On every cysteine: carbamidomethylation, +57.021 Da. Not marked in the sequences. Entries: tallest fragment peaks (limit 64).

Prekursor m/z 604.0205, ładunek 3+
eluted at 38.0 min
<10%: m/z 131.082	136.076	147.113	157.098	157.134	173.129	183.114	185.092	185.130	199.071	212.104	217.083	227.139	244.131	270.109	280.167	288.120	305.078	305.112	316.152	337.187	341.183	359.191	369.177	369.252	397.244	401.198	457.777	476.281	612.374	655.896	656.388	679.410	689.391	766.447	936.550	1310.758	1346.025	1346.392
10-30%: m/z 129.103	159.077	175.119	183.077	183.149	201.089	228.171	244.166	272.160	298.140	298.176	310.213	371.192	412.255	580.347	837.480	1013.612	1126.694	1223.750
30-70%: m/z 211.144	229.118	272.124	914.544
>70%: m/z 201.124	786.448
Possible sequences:
* VESALSPLVKPNVSTLR	99%
Molecular formula: C80H140N22O25
Calculated monoisotopic mass: 1809.0360 Da
Mass error: +2.0 ppm
Backbone bonds with an ion: 11 of 16
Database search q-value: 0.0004
Protein: Pyrroline-5-carboxylate reductase (SMACR_08891, A0A8S9A3Q4)
Species: Sordaria macrospora
Stretches of unproven order: V1-E2, A4-L5, N12-V13, S14-L16
Peak annotations: 175.119 y1, 476.281 y4, 689.391 y6, 786.448 y7, 914.544 y8, 457.777 y8++, 1013.612 y9, 1126.694 y10, 1223.750 y11, 612.374 y11++, 655.896 y12++, 229.118 b2, 316.152 b3, 298.140 b3-H2O, 369.177 b4-H2O, 201.124 a2, 131.082 SA-CO internal, 157.098 SP-CO internal, 157.134 AL-CO internal, 159.077 SA internal, 183.149 PL-CO internal, 185.092 SP internal, 185.130 AL internal, 199.071 ES-H2O internal, 211.144 PL internal, 212.104 PN internal, 217.083 ES internal, 228.171 VK internal, 270.109 ESA-H2O internal, 272.160 SAL internal, 280.167 LSP-H2O internal, 288.120 ESA internal, 298.176 LSP internal, 310.213 PLV internal, 359.191 SALS internal, 397.244 SPLV internal

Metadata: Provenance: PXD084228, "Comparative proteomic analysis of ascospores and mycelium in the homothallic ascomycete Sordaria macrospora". The sample was prepared from Sordaria macrospora. The proteins underwent trypsin digestion. Fragmentation by HCD; spectra measured on Q Exactive HF.